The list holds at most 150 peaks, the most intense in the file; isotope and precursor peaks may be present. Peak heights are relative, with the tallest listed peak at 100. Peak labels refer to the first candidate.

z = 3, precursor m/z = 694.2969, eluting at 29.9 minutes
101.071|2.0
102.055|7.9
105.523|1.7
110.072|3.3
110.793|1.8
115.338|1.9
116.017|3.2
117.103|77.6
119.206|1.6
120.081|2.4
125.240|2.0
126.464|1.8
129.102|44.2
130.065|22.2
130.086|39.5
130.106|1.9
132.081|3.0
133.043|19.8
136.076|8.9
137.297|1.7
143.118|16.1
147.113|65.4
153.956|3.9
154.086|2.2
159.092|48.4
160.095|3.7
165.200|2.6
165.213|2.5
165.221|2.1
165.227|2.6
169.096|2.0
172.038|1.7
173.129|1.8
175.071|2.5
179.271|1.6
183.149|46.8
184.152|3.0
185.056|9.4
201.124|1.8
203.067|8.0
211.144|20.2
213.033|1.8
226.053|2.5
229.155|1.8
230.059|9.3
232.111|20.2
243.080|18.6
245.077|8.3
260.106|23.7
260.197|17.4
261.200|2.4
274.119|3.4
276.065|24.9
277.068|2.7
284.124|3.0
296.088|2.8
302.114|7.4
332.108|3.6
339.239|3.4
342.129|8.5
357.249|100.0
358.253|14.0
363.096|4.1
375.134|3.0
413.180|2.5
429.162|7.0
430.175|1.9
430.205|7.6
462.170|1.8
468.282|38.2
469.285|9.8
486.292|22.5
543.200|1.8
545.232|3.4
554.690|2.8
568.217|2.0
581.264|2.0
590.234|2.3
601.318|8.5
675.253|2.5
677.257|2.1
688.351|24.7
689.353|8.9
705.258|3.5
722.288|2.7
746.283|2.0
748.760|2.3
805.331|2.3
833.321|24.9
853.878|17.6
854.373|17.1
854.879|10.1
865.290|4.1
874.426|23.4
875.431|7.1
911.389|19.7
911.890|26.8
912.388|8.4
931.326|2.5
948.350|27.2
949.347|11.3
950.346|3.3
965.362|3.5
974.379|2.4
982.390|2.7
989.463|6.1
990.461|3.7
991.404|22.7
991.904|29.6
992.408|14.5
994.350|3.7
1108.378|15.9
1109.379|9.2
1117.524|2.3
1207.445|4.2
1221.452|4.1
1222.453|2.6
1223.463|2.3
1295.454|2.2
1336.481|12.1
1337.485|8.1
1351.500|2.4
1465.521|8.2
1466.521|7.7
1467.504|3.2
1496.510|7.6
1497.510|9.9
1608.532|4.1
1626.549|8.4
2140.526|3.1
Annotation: y3 = 357.249, y1 = 147.113, immonium W = 159.092, int. PI-CO = 183.149, y1-H2O = 129.102, y1-NH3 = 130.086, y4-H2O = 468.282, y16++ isotope = 991.904, y15++ isotope = 911.890, int. C[Carbamidomethyl]D = 276.065, y6 = 688.351, b2 = 260.106, y7 = 874.426, y16++ = 991.404, y4 = 486.292, a2 = 232.111, int. PI = 211.144, immonium C(cam) = 133.043, y15++ = 911.389, y14++ = 853.878, y2 = 260.197, y14++ isotope = 854.373, y16++ 2nd isotope = 992.408, y3 isotope = 358.253, y14++ 2nd isotope = 854.879, y4-H2O isotope = 469.285, int. DS-H2O = 185.056, y6 isotope = 689.353, int. DEP = 342.129, y5 = 601.318, y15++ 2nd isotope = 912.388, int. DE = 245.077, int. DS = 203.067, immonium E = 102.055, int. DSAR = 430.205, int. DW = 302.114, y7 isotope = 875.431, int. SDEP = 429.162, y8 = 989.463, b10 = 1207.445, int. C[Carbamidomethyl]DS = 363.096, y8 isotope = 990.461, immonium W isotope = 160.095, int. SDE = 332.108, y3-H2O = 339.239, int. WS = 274.119, int. PI-CO isotope = 184.152, b3 = 375.134, int. C[Carbamidomethyl]D isotope = 277.068, int. DS-CO = 175.071, y2 isotope = 261.200, y9 = 1117.524, immonium Q = 101.071, int. QDW = 430.175, y1-H2O isotope = 130.106, b4 = 462.170
Proposed sequence: VC[Carbamidomethyl]DSARDC[Carbamidomethyl]QDWSDEPIK 0.99
Precursor mass error: +3.0 ppm
Matched intensity: 67%
Backbone bonds with an ion: 13 of 16
Protein: Low-density lipoprotein receptor (Ldlr, P35951)
Residues: 296-312
Organism: Mus musculus
Precursor neutral mass: 2079.869 Da

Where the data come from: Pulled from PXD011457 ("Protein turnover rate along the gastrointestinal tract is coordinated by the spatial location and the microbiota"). Origin (species): Mus musculus. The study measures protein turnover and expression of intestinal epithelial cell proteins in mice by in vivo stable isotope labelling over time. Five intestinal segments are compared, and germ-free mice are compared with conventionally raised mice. Sample conditions: fraction: SAX fraction pH 3. Proteolytic enzyme: trypsin. MS2 fragmentation method: HCD.